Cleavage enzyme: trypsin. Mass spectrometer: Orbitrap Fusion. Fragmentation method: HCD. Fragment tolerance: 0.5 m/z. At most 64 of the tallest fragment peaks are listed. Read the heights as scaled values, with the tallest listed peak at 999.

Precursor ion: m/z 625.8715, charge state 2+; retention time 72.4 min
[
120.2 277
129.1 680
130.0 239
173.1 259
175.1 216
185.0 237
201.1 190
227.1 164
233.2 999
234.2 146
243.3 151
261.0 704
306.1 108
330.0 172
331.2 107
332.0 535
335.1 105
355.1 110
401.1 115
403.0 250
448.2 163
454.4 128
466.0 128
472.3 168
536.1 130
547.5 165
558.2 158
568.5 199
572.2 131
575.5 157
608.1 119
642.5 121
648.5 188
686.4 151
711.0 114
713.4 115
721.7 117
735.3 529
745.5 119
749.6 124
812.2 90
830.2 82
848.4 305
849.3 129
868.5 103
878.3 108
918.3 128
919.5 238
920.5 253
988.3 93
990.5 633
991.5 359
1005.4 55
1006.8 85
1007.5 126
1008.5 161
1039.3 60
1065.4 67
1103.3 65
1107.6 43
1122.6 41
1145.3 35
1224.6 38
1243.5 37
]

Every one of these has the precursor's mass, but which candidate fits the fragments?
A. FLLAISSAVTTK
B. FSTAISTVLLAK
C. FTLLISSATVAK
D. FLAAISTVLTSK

D. b and y ions that find a matching peak: 5 for A, 3 for B, 2 for C and 13 for D.

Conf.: high
Ion assignments: [(335.1, "y3"), (448.2, "y4"), (735.3, "y7"), (848.4, "y8"), (919.5, "y9"), (990.5, "y10"), (261.0, "b2"), (332.0, "b3"), (403.0, "b4"), (129.1, "y1-H2O"), (233.2, "a2"), (849.3, "y8 M+1"), (991.5, "y10 M+1")]